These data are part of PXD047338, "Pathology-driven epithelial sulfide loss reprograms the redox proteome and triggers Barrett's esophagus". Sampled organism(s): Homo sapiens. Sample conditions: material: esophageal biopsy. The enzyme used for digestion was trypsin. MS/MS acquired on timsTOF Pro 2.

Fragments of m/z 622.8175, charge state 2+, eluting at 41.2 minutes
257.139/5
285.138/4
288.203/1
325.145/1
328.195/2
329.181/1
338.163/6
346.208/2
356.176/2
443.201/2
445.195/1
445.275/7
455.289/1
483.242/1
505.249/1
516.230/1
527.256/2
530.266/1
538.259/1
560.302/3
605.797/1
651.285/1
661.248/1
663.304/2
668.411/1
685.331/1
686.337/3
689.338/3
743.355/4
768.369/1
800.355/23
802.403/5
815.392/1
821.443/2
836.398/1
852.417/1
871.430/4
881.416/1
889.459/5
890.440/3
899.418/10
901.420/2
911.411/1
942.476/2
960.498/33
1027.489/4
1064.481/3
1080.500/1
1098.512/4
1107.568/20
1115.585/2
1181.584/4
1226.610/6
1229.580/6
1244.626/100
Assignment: HFASLEDVQAK [near certain]
Calculated monoisotopic mass: 1243.6197 Da
Precursor error: +0.6 ppm
Intensity explained: 80%
Protein: Serpin B3 (SERPINB3, P29508)
Location: 220-230
Taxon: Homo sapiens
Precursor neutral mass: 1243.620 Da
Cleavage: one end was not made by the enzyme
Matched peaks: 257.139: a2 | 285.138: b2 | 328.195: y3-H2O | 329.181: y3-NH3 | 338.163: b3-H2O | 346.208: y3 | 356.176: b3 | 443.201: b4 | 445.195: int(SLED) | 445.275: y4 | 505.249: b9-H2O++ | 560.302: y5 | 685.331: b6 | 689.338: y6 | 800.355: b7 | 871.430: a8 | 881.416: b8-H2O | 889.459: y8 | 899.418: b8 | 942.476: y9-H2O | 960.498: y9 | 1027.489: b9 | 1080.500: b10-H2O | 1098.512: b10 | 1107.568: y10 | 1244.626: p